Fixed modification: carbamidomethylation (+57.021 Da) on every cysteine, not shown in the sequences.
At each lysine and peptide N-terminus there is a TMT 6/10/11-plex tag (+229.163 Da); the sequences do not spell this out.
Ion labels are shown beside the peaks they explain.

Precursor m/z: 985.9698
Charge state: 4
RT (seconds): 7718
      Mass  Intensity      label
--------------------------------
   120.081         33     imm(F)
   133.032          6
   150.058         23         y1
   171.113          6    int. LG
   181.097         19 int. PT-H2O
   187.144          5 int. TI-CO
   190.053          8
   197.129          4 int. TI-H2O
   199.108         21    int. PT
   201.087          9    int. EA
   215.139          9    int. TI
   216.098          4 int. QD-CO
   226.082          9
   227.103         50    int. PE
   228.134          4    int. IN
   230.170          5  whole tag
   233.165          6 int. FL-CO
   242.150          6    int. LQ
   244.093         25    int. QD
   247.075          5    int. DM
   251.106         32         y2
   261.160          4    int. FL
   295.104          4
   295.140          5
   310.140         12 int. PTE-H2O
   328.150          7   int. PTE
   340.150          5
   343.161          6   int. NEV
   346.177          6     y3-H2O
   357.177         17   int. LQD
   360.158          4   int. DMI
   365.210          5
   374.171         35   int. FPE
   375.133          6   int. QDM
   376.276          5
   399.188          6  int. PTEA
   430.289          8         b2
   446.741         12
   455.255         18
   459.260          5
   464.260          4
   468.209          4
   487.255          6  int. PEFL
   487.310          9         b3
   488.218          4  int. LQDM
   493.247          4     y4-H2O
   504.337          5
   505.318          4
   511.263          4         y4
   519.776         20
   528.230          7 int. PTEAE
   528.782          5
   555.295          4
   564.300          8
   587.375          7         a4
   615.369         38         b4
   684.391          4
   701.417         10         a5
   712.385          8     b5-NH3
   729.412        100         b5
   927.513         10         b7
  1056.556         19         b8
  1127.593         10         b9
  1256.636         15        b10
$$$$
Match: SLGQNPTEAELQDMINEVDADGNGTIDFPEFLTM - 0.90
Intensity explained: 82%
Bond coverage: 11 of 33
Taxon: Homo sapiens
Order taken from the database: S1-L2, P6-T7, L11-E30, F31-L32

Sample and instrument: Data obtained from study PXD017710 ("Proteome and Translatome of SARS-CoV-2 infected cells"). Species: Homo sapiens. Experimental condition: run type: fraction series; material: cells; fraction: 3. Proteins were digested with trypsin. Recorded with HCD fragmentation (instrument: Q Exactive HF).